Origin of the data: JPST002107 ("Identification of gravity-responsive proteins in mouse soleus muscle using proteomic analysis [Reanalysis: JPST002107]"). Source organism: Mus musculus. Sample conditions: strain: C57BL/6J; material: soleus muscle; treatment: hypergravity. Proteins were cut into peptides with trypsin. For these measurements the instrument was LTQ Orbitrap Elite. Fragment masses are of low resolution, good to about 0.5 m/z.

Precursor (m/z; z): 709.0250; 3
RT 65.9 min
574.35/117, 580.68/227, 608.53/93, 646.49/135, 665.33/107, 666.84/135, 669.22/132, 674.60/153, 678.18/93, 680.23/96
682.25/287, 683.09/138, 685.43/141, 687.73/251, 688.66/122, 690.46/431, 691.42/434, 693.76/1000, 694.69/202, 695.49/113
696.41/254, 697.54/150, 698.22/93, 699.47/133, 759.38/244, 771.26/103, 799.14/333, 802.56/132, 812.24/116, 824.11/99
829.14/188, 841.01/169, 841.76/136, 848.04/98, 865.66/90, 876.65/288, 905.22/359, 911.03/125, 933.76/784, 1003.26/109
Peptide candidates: none found